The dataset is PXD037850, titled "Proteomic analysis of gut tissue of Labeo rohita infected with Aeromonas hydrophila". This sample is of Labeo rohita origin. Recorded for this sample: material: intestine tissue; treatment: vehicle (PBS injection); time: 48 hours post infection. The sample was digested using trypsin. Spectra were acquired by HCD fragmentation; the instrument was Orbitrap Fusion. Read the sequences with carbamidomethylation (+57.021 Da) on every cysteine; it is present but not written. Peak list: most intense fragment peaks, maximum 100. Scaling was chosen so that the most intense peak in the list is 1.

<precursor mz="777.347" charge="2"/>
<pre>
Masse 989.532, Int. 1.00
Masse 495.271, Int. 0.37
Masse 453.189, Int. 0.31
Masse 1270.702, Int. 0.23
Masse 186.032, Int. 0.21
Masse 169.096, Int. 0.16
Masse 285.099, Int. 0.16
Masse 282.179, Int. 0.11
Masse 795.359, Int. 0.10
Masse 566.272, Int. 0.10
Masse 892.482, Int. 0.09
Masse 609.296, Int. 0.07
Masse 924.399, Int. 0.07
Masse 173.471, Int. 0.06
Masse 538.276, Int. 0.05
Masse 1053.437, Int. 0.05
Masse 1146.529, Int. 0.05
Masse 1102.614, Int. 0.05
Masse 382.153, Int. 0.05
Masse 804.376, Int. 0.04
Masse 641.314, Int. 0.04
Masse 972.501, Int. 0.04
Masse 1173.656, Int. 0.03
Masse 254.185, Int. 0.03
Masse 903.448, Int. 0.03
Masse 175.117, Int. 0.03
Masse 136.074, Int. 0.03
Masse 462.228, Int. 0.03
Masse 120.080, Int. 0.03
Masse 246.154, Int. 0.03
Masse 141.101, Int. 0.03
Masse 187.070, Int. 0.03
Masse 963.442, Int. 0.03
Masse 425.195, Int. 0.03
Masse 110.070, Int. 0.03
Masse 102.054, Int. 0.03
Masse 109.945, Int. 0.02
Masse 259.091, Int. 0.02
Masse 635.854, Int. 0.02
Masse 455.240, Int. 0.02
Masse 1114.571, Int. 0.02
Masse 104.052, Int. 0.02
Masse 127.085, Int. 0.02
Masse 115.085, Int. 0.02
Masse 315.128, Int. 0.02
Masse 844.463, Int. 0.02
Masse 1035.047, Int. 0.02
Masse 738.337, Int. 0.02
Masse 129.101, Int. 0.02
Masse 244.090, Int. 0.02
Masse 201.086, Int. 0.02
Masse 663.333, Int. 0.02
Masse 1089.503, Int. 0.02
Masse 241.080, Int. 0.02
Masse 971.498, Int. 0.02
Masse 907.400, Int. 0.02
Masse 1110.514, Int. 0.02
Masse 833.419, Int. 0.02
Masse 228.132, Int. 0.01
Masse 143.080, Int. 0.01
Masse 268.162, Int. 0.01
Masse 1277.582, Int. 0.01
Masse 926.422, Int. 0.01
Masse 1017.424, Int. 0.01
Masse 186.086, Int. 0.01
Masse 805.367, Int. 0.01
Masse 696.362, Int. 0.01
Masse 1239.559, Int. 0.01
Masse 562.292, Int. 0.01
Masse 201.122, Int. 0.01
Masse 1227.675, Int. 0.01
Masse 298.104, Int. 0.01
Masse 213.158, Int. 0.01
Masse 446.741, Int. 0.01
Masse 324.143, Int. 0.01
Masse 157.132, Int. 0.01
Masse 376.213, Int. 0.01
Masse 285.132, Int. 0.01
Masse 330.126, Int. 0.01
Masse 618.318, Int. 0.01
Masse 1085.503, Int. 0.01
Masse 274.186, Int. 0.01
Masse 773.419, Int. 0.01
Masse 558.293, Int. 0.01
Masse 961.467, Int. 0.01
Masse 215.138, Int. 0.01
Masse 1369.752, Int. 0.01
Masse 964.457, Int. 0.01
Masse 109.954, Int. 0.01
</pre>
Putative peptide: [+43.0058]-AAEEFGNETWGATK, possible
Fragment ions: {"120.08": "imm F", "963.44": "y9", "102.05": "imm E", "315.13": "b3", "129.10": "y1-H2O", "663.33": "y6", "1110.51": "y10", "186.09": "b2", "1239.56": "y11", "562.29": "y5", "376.21": "y4"}